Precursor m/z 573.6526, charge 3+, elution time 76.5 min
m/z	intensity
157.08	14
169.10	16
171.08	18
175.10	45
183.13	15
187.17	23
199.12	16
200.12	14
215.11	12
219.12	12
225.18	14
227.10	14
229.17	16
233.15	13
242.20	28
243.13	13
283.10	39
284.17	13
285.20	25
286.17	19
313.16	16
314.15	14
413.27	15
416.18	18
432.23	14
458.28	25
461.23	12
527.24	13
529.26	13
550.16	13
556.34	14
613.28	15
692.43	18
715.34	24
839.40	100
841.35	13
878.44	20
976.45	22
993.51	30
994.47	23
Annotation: 175.10 (y1), 416.18 (y3), 529.26 (y4), 692.43 (y5), 878.44 (y7), 993.51 (y8), 242.20 (b2), 527.24 (b5), 841.35 (b8), 157.08 (y1-H2O), 285.20 (y2-H2O), 976.45 (y8-NH3), 225.18 (b2-NH3), 313.16 (a3), 994.47 (y8+i)
Candidates, best first:
- LQVADAKDADYLIKR - high
Modifications: none
Formula: C76H127N21O24
Intensity explained: 38%
Bond coverage: 8 of 14
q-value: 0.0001
Observed mass: 1717.936 Da
Order not shown by the fragments: L1-Q2, V3-D5, A6-K7, A9-D10, I13-K14

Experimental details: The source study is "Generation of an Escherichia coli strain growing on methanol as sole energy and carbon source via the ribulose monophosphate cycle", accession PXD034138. The analysed material came from Escherichia coli. Sample details: material: cells. The digesting enzyme was trypsin. The instrument used was Orbitrap Fusion Lumos. The fragment scans are low resolution (about ±0.5 m/z).